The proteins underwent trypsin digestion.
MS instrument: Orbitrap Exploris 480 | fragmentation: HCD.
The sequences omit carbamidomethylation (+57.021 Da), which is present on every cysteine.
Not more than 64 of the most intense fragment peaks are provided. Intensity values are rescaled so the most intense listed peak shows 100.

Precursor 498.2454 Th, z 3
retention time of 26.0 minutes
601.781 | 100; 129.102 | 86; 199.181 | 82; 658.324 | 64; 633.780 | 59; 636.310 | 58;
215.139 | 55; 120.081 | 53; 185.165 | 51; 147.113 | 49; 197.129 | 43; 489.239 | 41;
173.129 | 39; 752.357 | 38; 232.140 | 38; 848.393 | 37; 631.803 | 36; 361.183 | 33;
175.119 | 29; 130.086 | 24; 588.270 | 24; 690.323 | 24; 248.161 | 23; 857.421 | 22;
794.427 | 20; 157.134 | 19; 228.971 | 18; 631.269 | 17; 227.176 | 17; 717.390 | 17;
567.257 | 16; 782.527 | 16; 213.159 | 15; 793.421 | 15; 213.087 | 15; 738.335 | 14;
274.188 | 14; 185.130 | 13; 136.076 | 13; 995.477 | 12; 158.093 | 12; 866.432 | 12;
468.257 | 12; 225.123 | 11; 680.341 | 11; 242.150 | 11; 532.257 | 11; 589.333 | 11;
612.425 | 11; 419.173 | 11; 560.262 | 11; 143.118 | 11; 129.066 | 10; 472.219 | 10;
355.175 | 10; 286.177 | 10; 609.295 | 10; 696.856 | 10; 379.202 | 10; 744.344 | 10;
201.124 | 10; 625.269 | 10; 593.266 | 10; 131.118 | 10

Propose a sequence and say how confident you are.
  LIM(ox)RDPDFQEGR, probability 99%

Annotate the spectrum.
y1 175.12, y2 232.14, y3 361.18, y4 489.24, y5 636.31, y7 848.39, y9²⁺ 560.26, y10²⁺ 633.78, y11²⁺ 690.32, b2 227.18, b7 857.42, y1-NH3 158.09, y4-NH3 472.22, y10-CH4SO²⁺ 601.78, y10-NH3²⁺ 625.27, y11-CH4SO²⁺ 658.32, b7-CH4SO 793.42, a2 199.18, internal M(ox)RD 419.17, internal IM(ox)RD 532.26, imm(F) 120.08

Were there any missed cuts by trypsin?
Yes, 1: after R4.

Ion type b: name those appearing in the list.
b2 and b7.

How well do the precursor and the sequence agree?
Theory gives m/z 498.2453; the error is then +0.2 ppm.